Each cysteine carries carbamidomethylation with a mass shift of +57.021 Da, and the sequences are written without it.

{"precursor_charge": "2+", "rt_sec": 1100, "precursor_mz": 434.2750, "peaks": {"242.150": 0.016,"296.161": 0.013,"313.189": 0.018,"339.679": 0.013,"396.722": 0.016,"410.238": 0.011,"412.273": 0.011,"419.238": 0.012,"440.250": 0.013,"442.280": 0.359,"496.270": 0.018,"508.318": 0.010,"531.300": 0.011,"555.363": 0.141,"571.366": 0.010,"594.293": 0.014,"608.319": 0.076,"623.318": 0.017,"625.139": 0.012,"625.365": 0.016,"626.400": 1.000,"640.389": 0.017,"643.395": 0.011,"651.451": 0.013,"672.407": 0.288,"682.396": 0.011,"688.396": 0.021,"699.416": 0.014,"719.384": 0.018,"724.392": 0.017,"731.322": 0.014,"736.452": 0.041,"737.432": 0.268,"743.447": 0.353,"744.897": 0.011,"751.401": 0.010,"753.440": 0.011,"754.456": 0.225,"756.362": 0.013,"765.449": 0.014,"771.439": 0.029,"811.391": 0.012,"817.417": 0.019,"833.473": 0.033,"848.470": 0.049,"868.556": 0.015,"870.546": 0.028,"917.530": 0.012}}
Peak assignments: 442.280: y4, 555.363: y5 +L, 626.400: y6 +A, 754.456: y7 +Q, 242.150: b2 +LQ, 313.189: b3 +A, 737.432: y7-NH3, 296.161: b3-NH3, 410.238: int QALP
Assignment: LQALPAVR (confidence 0.98)
Theoretical neutral mass: 866.5338 Da | Explained intensity: 61% | Source protein: Nuclear transport factor 2 (AM587_10006657, W2KVH4) | Species: Phytophthora nicotianae | Measured neutral mass: 866.535 Da | Residues the ladder does not order: P5-R8

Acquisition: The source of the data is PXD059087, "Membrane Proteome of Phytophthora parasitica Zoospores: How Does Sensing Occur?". Sample: Phytophthora nicotianae. Sample conditions: material: zoospore flagella membrane fraction; time: zoospore stage; medium: V8 liquid medium, then 2% water agar for 7 days, zoospores released in water; extract: membrane-enriched (Mem-PER), SDS-PAGE gel band in-gel tryptic digest. Protease for the digest: trypsin. Recorded on timsTOF Pro.